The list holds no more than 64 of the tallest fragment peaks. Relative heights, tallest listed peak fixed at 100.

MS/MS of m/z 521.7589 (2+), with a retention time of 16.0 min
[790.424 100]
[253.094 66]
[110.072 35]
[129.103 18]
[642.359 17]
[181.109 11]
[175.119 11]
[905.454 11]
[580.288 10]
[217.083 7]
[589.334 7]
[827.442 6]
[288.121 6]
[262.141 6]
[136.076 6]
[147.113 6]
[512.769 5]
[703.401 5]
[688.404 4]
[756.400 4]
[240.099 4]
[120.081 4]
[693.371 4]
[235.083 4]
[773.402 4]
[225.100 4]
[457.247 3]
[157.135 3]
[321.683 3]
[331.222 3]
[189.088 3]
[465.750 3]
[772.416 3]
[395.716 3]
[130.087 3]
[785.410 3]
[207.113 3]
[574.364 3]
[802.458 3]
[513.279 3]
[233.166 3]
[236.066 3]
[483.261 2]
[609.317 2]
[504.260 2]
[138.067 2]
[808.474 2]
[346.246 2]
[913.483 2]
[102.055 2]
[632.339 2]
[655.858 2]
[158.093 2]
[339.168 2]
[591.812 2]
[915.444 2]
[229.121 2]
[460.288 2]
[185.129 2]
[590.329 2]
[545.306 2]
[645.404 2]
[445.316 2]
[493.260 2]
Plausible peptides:
1. HDPLGSGFGR	99%
Precursor mass error: +3.9 ppm
Cleavages seen: 5 of 9
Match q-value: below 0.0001
Taxon: Nitratidesulfovibrio vulgaris
Measured neutral mass: 1041.503 Da
Residues whose order the peaks leave open: G5-G9
Fragment annotation: Imm-H (110.07) | Imm-F (120.08) | y1-NH3 (158.09) | y1 (175.12) | a2 (225.10) | b2-H2O (235.08) | b2 (253.09) | y8^2 (395.72) | y6 (580.29) | y7 (693.37) | y8-H2O (772.42) | y8-NH3 (773.40) | y8 (790.42) | y9 (905.45)

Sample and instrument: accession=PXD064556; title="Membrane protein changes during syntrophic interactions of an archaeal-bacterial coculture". Species listed for the study: Nitratidesulfovibrio vulgaris str. Hildenborough and Methanococcus maripaludis S2. Experimental condition: material: whole cells; medium: CCMA medium, anaerobic, 37 °C; time: stationary phase. Proteolytic enzyme: trypsin. The mass spectrometer used was Orbitrap Exploris 480, with HCD as the fragmentation method.